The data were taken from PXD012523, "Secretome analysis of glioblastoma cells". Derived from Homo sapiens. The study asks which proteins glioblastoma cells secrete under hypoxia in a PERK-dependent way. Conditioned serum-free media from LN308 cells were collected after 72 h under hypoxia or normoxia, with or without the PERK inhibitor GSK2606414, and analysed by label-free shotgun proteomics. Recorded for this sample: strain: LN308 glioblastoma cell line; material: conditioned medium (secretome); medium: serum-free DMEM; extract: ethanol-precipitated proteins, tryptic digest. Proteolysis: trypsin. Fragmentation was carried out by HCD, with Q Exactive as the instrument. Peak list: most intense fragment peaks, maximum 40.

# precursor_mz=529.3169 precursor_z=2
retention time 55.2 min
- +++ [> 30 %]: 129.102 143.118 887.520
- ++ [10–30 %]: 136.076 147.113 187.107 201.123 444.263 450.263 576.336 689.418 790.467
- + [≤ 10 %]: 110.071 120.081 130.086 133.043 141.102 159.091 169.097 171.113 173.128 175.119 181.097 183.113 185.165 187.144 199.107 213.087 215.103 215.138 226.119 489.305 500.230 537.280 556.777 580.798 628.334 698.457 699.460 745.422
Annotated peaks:
mz,ion
147.113,y1 +K
489.305,y4 +TQL
576.336,y5 +S
689.418,y6 +I
790.467,y7 +T
887.520,y8 +P
444.263,y8^2+
171.113,b1 +(+57.02)-I
129.102,y1-H2O
130.086,y1-NH3
143.118,a1
173.128,int. IS-CO
181.097,int. PT-H2O
183.113,int. IS-H2O
187.144,int. TI-CO
199.107,int. PT
201.123,int. IS
215.138,int. TI
628.334,int. PTISTQ
ID: (+57.02)-IPTISTQLK 0.90
Elemental formula: C47H84N12O15
Theoretical neutral mass: 1056.6179 Da
Precursor mass error: +1.3 ppm
Intensity explained: 66%
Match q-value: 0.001
Protein: Vinculin (VCL, P18206)
Protein positions: 1056-1064
Taxon: Homo sapiens
Observed mass: 1056.619 Da